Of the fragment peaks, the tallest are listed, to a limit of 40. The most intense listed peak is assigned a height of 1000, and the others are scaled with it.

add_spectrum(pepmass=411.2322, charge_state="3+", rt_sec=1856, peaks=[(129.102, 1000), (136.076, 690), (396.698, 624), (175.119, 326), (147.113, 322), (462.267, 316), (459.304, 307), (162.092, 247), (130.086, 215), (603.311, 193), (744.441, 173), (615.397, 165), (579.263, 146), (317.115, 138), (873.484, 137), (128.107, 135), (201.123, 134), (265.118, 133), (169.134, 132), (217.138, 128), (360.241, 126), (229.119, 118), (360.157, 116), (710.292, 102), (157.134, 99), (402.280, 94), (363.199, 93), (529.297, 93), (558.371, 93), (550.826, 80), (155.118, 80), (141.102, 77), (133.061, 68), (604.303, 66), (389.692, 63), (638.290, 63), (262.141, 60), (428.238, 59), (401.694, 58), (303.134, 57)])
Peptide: MKVEEGVVK(+57.02)R (90%)
Mods: carbamidomethylation on K9; Theoretical neutral mass: 1230.6754 Da; Precursor mass error: -0.5 ppm; Residues whose order the peaks leave open: K2-V3
Fragment assignments:
* 175.119 = y1
* 459.304 = y3
* 744.441 = y6
* 615.397 = y5
* 873.484 = y7
* 360.241 = y2
* 529.297 = b9^2+
* 558.371 = y4
* 550.826 = y9^2+
* 428.238 = y7-H2O^2+

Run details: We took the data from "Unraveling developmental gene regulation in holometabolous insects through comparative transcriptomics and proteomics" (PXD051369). Taxon: Bombyx mori. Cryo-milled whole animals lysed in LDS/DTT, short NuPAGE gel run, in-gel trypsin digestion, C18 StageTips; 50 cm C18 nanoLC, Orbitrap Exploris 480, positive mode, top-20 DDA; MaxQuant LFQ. The sample: material: whole animal; time: egg, freshly laid (white); stage: egg. Digestion of the proteins employed trypsin. Setup: Orbitrap Exploris 480, HCD.